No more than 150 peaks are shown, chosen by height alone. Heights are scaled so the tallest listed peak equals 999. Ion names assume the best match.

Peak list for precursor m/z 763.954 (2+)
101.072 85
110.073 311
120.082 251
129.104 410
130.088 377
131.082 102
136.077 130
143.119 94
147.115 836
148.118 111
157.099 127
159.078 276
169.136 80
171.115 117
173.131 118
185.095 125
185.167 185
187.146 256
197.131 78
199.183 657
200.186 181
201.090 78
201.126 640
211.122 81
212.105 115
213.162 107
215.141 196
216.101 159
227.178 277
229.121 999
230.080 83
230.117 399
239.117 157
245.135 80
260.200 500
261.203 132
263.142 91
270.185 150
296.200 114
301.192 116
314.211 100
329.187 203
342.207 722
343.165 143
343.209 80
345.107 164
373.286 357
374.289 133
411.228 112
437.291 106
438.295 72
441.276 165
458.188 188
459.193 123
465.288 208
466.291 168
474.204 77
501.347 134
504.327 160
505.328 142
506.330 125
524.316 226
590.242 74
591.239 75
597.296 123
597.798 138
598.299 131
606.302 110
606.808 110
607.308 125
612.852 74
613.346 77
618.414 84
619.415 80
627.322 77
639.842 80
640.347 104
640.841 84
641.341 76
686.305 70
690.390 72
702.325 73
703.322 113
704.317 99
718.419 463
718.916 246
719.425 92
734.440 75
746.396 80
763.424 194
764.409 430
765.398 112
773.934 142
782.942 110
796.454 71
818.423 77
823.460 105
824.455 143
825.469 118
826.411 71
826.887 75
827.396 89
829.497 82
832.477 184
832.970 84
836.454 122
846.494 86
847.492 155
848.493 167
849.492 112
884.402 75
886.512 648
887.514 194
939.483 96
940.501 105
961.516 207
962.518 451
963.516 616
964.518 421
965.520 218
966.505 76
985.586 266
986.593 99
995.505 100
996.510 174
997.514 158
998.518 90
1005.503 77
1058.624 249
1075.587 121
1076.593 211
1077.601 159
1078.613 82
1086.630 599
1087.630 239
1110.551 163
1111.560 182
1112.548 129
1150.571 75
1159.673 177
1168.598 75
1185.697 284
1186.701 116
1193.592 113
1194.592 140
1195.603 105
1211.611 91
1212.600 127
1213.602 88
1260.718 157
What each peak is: 147.12 [y1], 260.20 [y2], 373.29 [y3], 501.35 [y4], 886.51 [y8], 985.59 [y9], 1086.63 [y10], 1185.70 [y11], 229.12 [b2], 342.21 [b3], 441.28 [b4], 129.10 [y1-H2O], 130.09 [y1-NH3], 524.32 [b5-H2O], 201.13 [a2], 314.21 [a3], 101.07 [Imm-Q], 148.12 [y1 iso1], 261.20 [y2 iso1], 343.21 [b3 iso1], 374.29 [y3 iso1], 887.51 [y8 iso1], 986.59 [y9 iso1], 1087.63 [y10 iso1], 1186.70 [y11 iso1]
Putative peptide: DIIVTVGDNVQILK
Conf.: 0.99
PTMs: none
Formula: C68H119N17O22
Monoisotopic mass: 1525.8716 Da
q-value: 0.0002
Stretches of unproven order: D1-I2, G7-V10

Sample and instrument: Recorded for this sample: material: bacterial cells; medium: meat simulation medium; time: exponential growth phase. Proteins were proteolysed with trypsin. Acquisition: HCD on Q Exactive HF-X.